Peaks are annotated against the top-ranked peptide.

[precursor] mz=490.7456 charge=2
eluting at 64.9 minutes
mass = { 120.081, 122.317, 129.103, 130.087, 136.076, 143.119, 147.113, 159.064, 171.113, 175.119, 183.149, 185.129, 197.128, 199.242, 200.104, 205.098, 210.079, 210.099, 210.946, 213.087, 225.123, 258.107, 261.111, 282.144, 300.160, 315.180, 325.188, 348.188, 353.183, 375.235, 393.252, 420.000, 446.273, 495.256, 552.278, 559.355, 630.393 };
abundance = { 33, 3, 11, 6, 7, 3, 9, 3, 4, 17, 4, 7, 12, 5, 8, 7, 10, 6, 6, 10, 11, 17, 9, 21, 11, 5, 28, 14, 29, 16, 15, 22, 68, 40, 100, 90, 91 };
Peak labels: 147.113 (y1 +K), 348.188 (y4 +GGS), 495.256 (y5 +F), 552.278 (y6 +G), 282.144 (b3 +[Gln->pyro-Glu]-QGL), 129.103 (y1-H2O), 130.087 (y1-NH3), 120.081 (F immonium)
Best hit: [Gln->pyro-Glu]-QGLFGFGGSK (99%)
Molecular formula: C46H65N11O13; Theoretical neutral mass: 979.4763 Da; Explained intensity: 31%; Backbone bonds with an ion: 5 of 9; Protein match: NADP-dependent oxidoreductase domain-containing protein (CHLRE_12g518900v5, A0A2K3D3Y6); Protein positions: 256-265; Protein's organism: Chlamydomonas reinhardtii; Precursor neutral mass: 979.477 Da; Residues the ladder does not order: Q1-L3, G7-S9

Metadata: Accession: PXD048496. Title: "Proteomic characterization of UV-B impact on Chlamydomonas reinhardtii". Organism: Chlamydomonas reinhardtii. Sample conditions: material: cells, membrane-enriched pellet; treatment: UV-B; time: 16 h; medium: High Salt Medium. Proteins were proteolysed with trypsin. MS instrument: Q Exactive HF.